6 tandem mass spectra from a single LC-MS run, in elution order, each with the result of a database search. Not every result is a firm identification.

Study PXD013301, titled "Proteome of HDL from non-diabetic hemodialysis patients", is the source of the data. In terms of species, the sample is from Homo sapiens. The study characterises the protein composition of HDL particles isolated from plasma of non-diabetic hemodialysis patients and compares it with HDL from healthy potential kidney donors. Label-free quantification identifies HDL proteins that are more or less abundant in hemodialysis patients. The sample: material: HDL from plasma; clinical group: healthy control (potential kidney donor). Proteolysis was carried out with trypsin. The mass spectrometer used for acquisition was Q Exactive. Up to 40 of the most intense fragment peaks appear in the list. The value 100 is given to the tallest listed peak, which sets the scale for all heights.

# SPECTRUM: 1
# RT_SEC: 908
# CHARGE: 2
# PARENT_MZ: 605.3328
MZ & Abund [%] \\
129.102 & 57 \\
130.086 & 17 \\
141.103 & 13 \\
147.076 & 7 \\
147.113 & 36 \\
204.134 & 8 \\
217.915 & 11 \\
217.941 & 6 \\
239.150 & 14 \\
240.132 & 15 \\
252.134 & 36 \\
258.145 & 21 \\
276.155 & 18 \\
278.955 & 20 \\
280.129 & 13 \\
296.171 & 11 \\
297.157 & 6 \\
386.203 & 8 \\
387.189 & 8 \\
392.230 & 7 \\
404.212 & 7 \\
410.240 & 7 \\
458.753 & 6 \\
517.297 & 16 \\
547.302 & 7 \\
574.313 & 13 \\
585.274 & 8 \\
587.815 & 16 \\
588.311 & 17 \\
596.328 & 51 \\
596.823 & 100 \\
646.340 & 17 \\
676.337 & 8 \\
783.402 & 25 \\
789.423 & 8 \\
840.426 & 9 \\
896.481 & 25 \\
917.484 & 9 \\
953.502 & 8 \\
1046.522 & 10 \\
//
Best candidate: QK(cam)LHELQEK
Reliability: favoured
Other possibilities: -
Fragment ions: y1 (147.113), y2 (276.155), y3 (404.212), y4 (517.297), y5 (646.340), y6 (783.402), y7 (896.481), y1-H2O (129.102), y1-NH3 (130.086), y2-H2O (258.145), y3-H2O (386.203), y3-NH3 (387.189), b2-H2O (296.171), b2-NH3 (297.157), b3-NH3 (410.240), b4-NH3 (547.302), b5-NH3 (676.337), b6-NH3 (789.423), b7-NH3 (917.484), b7-H2O²⁺ (458.753), b8-NH3 (1046.522), p-H2O²⁺ (596.328), p-NH3²⁺ (596.823)

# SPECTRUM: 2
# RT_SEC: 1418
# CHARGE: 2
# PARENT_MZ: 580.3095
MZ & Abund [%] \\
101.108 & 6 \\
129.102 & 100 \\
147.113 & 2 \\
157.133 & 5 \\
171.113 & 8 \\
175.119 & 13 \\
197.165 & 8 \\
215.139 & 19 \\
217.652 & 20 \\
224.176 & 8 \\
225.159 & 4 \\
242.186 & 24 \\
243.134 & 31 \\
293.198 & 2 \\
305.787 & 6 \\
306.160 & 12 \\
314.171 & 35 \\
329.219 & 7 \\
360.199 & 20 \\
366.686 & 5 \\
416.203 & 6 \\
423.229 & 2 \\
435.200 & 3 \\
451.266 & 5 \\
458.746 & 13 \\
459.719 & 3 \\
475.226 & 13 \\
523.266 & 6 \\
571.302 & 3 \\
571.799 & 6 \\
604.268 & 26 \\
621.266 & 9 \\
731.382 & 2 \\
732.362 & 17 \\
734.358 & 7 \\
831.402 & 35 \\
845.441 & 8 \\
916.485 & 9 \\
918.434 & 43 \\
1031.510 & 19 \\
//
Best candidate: KLSPLGEEMR
Reliability: secure
Other possibilities: -
Formula: C49H86N14O16S; Theoretical neutral mass: 1158.6067 Da; Error: -1.9 ppm; Cleavages seen: 8 of 9; Protein's organism: Homo sapiens
Fragment ions: y1 (175.119), y2 (306.160), y3 (435.200), y5 (621.266), y6 (734.358), y7 (831.402), y7²⁺ (416.203), y8 (918.434), y8²⁺ (459.719), y9 (1031.510), b2 (242.186), b3 (329.219), b2-H2O (224.176), b2-NH3 (225.159), a1 (101.108), p-H2O²⁺ (571.302), p-NH3²⁺ (571.799)

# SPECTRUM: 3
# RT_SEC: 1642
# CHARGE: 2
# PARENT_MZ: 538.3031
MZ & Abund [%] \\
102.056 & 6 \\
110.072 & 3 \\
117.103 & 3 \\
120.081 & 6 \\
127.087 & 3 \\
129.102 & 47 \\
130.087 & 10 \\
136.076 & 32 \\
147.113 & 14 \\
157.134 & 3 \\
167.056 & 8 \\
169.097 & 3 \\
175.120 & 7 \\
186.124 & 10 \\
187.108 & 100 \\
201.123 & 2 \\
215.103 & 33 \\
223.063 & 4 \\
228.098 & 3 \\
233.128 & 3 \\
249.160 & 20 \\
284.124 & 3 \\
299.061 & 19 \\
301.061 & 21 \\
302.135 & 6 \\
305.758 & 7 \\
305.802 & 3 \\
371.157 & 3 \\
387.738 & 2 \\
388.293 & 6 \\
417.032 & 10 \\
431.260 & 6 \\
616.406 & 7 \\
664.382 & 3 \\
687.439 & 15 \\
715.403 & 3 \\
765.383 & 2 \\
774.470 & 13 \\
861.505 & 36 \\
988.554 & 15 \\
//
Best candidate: DVSSALDKLK
Reliability: secure
Other possibilities: -
Formula: C46H82N12O17; Theoretical neutral mass: 1074.5921 Da; Error: -0.4 ppm; Cleavages seen: 6 of 9; Protein's organism: Homo sapiens
Fragment ions: y1 (147.113), y3 (388.293), y5 (616.406), y6 (687.439), y7 (774.470), y7²⁺ (387.738), y8 (861.505), y8²⁺ (431.260), b2 (215.103), b3 (302.135), y1-H2O (129.102), y1-NH3 (130.087), b3-H2O (284.124), b4-H2O (371.157), a2 (187.108)

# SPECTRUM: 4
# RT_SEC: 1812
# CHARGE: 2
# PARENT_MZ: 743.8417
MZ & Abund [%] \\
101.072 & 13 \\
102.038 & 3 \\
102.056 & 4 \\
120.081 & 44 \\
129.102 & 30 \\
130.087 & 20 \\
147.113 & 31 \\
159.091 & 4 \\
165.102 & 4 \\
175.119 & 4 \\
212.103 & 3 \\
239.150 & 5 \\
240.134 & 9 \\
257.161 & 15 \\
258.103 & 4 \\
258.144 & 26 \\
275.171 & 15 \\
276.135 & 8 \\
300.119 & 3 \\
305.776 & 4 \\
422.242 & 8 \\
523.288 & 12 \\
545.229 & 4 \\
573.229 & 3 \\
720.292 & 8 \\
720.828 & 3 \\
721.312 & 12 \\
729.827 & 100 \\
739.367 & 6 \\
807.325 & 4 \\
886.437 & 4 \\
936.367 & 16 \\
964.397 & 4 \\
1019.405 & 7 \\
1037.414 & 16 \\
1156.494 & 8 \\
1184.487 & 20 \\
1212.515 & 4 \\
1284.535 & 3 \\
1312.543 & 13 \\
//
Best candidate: M(ox)RE(-h2o)WFSETFQK
Reliability: favoured
Other possibilities: MRE(-h2o)W(ox)FSETFQK, outside chance
Protein's organism: Homo sapiens
Fragment ions, taking the likeliest candidate: y1 (147.113), y2 (275.171), y3 (422.242), y4 (523.288), y6 (739.367), y7 (886.437), b7 (964.397), b9 (1212.515), y1-H2O (129.102), y1-NH3 (130.087), y2-H2O (257.161), y2-NH3 (258.144), Q immonium (101.072), E immonium (102.056), F immonium (120.081), W immonium (159.091)

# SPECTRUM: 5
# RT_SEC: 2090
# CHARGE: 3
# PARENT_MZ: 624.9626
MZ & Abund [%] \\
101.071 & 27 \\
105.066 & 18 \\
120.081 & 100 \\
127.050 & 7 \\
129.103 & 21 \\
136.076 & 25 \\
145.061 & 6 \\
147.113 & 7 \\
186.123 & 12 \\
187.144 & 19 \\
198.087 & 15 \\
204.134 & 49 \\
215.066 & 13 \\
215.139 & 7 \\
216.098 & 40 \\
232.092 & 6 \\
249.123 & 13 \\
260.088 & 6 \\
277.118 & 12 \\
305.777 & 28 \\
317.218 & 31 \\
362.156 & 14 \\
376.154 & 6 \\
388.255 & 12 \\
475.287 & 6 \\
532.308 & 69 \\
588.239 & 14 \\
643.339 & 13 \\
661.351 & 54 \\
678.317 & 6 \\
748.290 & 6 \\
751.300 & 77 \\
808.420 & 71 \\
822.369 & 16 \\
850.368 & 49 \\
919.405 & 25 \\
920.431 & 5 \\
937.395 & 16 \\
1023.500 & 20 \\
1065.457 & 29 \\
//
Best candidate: (cam)-DSGRDYVSQFEGSALGK
Reliability: uncertain
Other possibilities: D(cam)SGRDYVSQFEGSALGK, outside chance; DSGRD(cam)YVSQFEGSALGK, outside chance
Fragment ions, taking the likeliest candidate: y1 (147.113), y2 (204.134), y3 (317.218), y4 (388.255), y5 (475.287), y6 (532.308), y7 (661.351), y8 (808.420), y10 (1023.500), b2 (260.088), b5 (588.239), b6 (751.300), b6²⁺ (376.154), b7 (850.368), b8 (937.395), b9 (1065.457), y1-H2O (129.103), y2-H2O (186.123), y7-H2O (643.339), a1 (145.061), a2 (232.092), a7 (822.369), int SQ-H2O (198.087), int SQ (216.098), int FE-CO (249.123), int FE (277.118), Q immonium (101.071), F immonium (120.081), Y immonium (136.076)

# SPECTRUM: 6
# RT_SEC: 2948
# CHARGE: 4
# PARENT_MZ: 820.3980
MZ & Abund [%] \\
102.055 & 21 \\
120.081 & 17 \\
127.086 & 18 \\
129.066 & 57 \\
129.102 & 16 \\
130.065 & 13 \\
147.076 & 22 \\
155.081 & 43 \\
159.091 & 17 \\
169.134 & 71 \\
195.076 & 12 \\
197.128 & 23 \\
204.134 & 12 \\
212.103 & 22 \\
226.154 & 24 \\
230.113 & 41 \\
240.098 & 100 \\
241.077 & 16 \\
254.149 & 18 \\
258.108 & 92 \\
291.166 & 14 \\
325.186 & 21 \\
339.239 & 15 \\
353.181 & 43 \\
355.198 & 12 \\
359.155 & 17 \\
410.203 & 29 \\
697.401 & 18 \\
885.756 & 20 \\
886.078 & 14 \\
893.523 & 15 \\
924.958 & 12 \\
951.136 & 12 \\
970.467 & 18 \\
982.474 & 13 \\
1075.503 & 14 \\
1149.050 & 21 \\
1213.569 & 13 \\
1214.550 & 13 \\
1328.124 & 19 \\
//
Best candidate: unidentified